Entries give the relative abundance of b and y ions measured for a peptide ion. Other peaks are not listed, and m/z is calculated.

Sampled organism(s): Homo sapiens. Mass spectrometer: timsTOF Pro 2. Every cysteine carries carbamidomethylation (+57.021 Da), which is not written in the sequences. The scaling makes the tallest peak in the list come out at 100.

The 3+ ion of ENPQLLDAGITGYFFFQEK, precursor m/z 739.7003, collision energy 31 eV
- 244.09,48% <b2+>
- 341.15,19% <b3+>
- 469.20,44% <b4+>
- 504.74,46% <y7++>
- 582.29,34% <b5+>
- 695.37,16% <b6+>
- 698.35,64% <y5+>
- 761.86,100% <y13++>
- 818.41,37% <y14++>
- 874.95,49% <y15++>
- 938.46,19% <b9+>
- 938.98,54% <y16++>
- 987.50,73% <y17++>
- 1008.48,35% <y7+>

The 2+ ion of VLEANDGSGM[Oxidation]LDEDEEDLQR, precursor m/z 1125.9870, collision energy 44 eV
- 213.16,62% <b2+>
- 303.18,38% <y2+>
- 413.24,100% <b4+>
- 416.26,50% <y3+>
- 527.28,85% <b5+>
- 531.29,76% <y4+>
- 642.31,71% <b6+>
- 660.33,55% <y5+>
- 699.33,65% <b7+>
- 786.36,35% <b8+>
- 789.37,38% <y6+>
- 843.38,18% <b9+>
- 904.40,15% <y7+>
- 990.42,17% <b10+>
- 1033.44,15% <y8+>
- 1103.50,20% <b11+>
- 1148.47,64% <y9+>
- 1218.53,15% <b12+>
- 1261.55,61% <y10+>
- 1609.66,50% <y14+>

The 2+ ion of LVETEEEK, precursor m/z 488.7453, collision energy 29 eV
- 276.16,21% <y2+>
- 405.20,34% <y3+>
- 534.24,24% <y4+>
- 635.29,100% <y5+>
- 701.34,20% <b6+>
- 764.33,88% <y6+>
- 863.40,37% <y7+>

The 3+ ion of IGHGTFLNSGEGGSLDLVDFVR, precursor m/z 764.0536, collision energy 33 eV
- 318.18,13% <y5++>
- 365.19,44% <b4+>
- 420.72,100% <b8++>
- 421.26,61% <y3+>
- 464.24,96% <b9++>
- 466.24,16% <b5+>
- 488.78,66% <y8++>
- 536.28,92% <y4+>
- 557.27,79% <b11++>
- 560.80,68% <y10++>
- 585.78,56% <b12++>
- 589.31,47% <y11++>
- 613.31,29% <b6+>
- 614.29,61% <b13++>
- 635.35,66% <y5+>
- 653.84,15% <y12++>
- 657.81,43% <b14++>
- 682.35,43% <y13++>
- 714.35,63% <b15++>
- 725.86,42% <y14++>
- 726.39,43% <b7+>
- 748.44,47% <y6+>
- 771.86,45% <b16++>
- 782.88,22% <y15++>
- 840.44,43% <b8+>
- 863.46,77% <y7+>
- 877.94,56% <b18++>
- 927.47,24% <b9+>
- 935.45,44% <b19++>
- 963.48,26% <y18++>
- 976.55,42% <y8+>
- 984.49,14% <b10+>
- 991.99,37% <y19++>
- 1008.99,60% <b20++>
- 1063.58,23% <y9+>
- 1113.53,23% <b11+>
- 1170.55,34% <b12+>
- 1177.62,45% <y11+>
- 1227.58,12% <b13+>

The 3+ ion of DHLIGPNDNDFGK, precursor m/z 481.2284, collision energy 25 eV
- 253.09,26% <b2+>
- 351.20,30% <y3+>
- 366.18,100% <b3+>
- 453.70,47% <y8++>
- 466.23,7% <y4+>
- 479.26,50% <b4+>
- 482.21,50% <y9++>
- 536.28,45% <b5+>
- 546.24,9% <b10++>
- 580.27,16% <y5+>
- 695.30,33% <y6+>
- 809.34,10% <y7+>
- 862.41,8% <b8+>

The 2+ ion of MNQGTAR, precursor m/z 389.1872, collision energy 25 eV
- 246.09,14% <b2+>
- 246.16,42% <y2+>
- 347.20,5% <y3+>
- 404.23,73% <y4+>
- 532.28,87% <y5+>
- 646.33,100% <y6+>

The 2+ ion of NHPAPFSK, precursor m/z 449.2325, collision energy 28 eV
- 234.14,45% <y2+>
- 252.11,47% <b2+>
- 381.21,34% <y3+>
- 420.20,63% <b4+>
- 478.27,68% <y4+>
- 517.25,7% <b5+>
- 549.30,67% <y5+>
- 646.36,100% <y6+>
- 664.32,34% <b6+>
- 751.35,16% <b7+>

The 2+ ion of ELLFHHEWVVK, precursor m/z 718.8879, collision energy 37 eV
- 243.13,97% <b2+>
- 246.18,77% <y2+>
- 345.25,100% <y3+>
- 356.22,73% <b3+>
- 503.29,51% <b4+>
- 531.33,61% <y4+>
- 640.35,64% <b5+>
- 660.37,96% <y5+>
- 777.40,13% <b6+>
- 797.43,80% <y6+>
- 906.45,69% <b7+>
- 934.49,76% <y7+>
- 1081.56,32% <y8+>
- 1092.53,16% <b8+>
- 1191.59,53% <b9+>

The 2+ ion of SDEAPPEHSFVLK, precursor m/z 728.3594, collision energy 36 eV
- 260.20,73% <y2+>
- 332.11,100% <b3+>
- 403.15,45% <b4+>
- 500.20,15% <b5+>
- 593.37,30% <y5+>
- 956.52,24% <y8+>
- 1053.57,11% <y9+>
- 1124.61,11% <y10+>

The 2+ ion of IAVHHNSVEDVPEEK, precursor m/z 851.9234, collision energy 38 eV
- 276.16,100% <y2+>
- 405.20,90% <y3+>
- 421.26,90% <b4+>
- 502.25,88% <y4+>
- 558.31,48% <b5+>
- 601.32,62% <y5+>
- 672.36,94% <b6+>
- 858.46,48% <b8+>
- 1102.53,81% <b10+>
- 1201.60,50% <b11+>

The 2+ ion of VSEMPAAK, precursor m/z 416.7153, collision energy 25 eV
- 218.15,73% <y2+>
- 289.19,38% <y3+>
- 316.15,34% <b3+>
- 386.24,100% <y4+>
- 517.28,75% <y5+>
- 646.32,56% <y6+>
- 733.35,82% <y7+>

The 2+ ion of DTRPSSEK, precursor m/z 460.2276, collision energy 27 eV
- 276.16,49% <y2+>
- 363.19,30% <y3+>
- 373.18,64% <b3+>
- 470.24,29% <b4+>
- 547.27,65% <y5+>
- 557.27,34% <b5+>
- 644.30,100% <b6+>
- 703.37,23% <y6+>
- 773.34,100% <b7+>
- 804.42,40% <y7+>

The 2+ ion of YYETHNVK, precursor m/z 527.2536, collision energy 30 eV
- 246.18,8% <y2+>
- 327.13,17% <b2+>
- 360.22,17% <y3+>
- 456.18,8% <b3+>
- 497.28,23% <y4+>
- 557.22,5% <b4+>
- 598.33,47% <y5+>
- 694.28,3% <b5+>
- 727.37,100% <y6+>
- 808.33,11% <b6+>
- 890.44,28% <y7+>
- 907.39,5% <b7+>

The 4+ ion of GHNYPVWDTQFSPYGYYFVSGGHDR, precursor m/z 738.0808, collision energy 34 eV
- 309.13,39% <b3+>
- 364.18,48% <y7++>
- 427.20,34% <y3+>
- 427.70,36% <b7++>
- 437.71,7% <y8++>
- 472.19,49% <b4+>
- 484.23,37% <y4+>
- 485.21,48% <b8++>
- 519.24,38% <y9++>
- 535.74,37% <b9++>
- 541.25,71% <y5+>
- 569.25,30% <b5+>
- 599.77,34% <b10++>
- 600.78,22% <y10++>
- 628.28,100% <y6+>
- 629.29,52% <y11++>
- 668.32,29% <b6+>
- 673.30,23% <b11++>
- 710.82,54% <y12++>
- 727.35,22% <y7+>
- 759.34,64% <y13++>
- 802.86,37% <y14++>
- 854.39,8% <b7+>
- 874.42,53% <y8+>
- 876.39,31% <y15++>
- 969.42,7% <b8+>
- 1037.48,27% <y9+>
- 1048.46,18% <y18++>
- 1070.47,15% <b9+>
- 1198.53,7% <b10+>
- 1200.54,7% <y10+>
- 1257.56,15% <y11+>
- 1420.63,18% <y12+>